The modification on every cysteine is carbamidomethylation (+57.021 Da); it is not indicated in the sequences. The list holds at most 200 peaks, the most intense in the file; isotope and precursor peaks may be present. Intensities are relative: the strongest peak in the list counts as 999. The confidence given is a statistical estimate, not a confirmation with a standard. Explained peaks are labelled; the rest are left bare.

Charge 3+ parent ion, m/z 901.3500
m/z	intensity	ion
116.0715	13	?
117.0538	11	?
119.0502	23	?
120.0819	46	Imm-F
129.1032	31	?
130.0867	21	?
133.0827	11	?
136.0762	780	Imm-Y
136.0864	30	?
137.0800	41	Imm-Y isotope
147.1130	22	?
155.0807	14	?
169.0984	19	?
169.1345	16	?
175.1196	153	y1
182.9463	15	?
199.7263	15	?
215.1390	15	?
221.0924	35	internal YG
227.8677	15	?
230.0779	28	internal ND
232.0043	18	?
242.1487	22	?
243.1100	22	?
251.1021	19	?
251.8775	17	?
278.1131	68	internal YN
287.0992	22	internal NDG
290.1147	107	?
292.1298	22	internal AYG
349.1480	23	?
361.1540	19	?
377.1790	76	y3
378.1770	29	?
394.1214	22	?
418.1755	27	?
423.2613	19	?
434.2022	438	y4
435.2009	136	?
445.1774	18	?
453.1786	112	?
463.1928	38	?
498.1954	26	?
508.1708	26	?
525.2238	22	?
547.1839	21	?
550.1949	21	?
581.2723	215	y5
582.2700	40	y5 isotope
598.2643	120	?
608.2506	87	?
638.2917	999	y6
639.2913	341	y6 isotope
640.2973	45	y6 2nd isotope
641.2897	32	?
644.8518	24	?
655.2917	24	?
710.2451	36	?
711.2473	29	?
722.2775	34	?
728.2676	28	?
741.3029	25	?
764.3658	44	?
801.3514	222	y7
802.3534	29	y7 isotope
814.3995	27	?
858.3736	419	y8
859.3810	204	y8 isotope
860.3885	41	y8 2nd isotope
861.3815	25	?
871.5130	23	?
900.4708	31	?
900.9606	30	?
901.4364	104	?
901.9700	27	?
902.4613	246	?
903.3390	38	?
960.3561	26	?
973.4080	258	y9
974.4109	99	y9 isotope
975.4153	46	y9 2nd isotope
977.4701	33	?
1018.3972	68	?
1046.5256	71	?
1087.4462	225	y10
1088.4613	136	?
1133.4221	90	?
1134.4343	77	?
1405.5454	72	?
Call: (+42.01)-GAYGGGYGGYDDYGGYNDGYGFGSDR
Est. probability: 90%
Close rivals: nothing close
Modifications: acetylation on the N-terminus; Formula: C119H148N30O44; Theoretical neutral mass: 2701.0266 Da; Share of listed intensity explained: 65%; Species: Homo sapiens

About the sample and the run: Sample organism: Homo sapiens. Digestion protease: trypsin. The peptide ions were fragmented by HCD.